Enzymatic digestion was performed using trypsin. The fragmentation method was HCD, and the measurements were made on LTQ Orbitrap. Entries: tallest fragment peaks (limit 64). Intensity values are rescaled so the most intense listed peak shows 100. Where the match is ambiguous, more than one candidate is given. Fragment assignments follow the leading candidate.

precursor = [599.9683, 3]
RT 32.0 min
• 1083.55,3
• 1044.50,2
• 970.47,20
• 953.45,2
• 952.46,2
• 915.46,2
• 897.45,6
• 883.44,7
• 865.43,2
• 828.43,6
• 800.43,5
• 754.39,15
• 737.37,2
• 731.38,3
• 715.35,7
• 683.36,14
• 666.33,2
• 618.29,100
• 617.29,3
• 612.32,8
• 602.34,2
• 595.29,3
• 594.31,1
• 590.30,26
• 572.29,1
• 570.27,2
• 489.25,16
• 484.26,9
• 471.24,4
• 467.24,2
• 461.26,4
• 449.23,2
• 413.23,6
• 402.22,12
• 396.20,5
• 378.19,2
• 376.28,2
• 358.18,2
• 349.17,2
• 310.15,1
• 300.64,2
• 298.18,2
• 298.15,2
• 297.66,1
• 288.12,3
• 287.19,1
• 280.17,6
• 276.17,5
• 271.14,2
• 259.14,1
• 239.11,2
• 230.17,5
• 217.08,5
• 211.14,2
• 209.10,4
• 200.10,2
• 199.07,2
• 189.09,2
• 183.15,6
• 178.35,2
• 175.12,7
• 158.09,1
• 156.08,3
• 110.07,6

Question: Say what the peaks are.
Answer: 110.07: H immonium; 158.09: y1-NH3; 175.12: y1; 183.15: int. PL-CO; 189.09: int. SE-CO; 199.07: int. SE-H2O; 200.10: int. AQ; 209.10: int. AH; 211.14: int. PL; 217.08: int. SE; 230.17: whole tag; 239.11: int. HT; 259.14: y2-NH3; 271.14: int. AAQ; 276.17: y2; 280.17: int. PLS-H2O; 287.19: b1; 288.12: int. SEA; 297.66: y5-H2O++; 298.15: y5-NH3++; 298.18: int. PLS; 310.15: int. AHT; 396.20: y3-NH3; 402.22: b2; 413.23: y3; 461.26: a3; 467.24: y4-NH3; 471.24: b3-H2O; 484.26: y4; 489.25: b3; 590.30: a4; 594.31: y5-H2O; 595.29: y5-NH3; 612.32: y5; 618.29: b4; 666.33: y6-NH3; 683.36: y6; 715.35: b5; 737.37: y7-NH3; 754.39: y7; 800.43: a6; 828.43: b6; 865.43: y8-H2O; 883.44: y8; 897.45: b7-H2O; 915.46: b7; 952.46: y9-H2O; 953.45: y9-NH3; 970.47: y9; 1044.50: b8; 1083.55: y10

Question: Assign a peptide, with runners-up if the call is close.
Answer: {"[TMT6plex]-GDSEPLSEAAQAHTR": "confident, 99%"}

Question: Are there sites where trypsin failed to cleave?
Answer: None present.

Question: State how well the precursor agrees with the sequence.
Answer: The theoretical value, m/z 599.9691, yields a relative error of -1.4 ppm.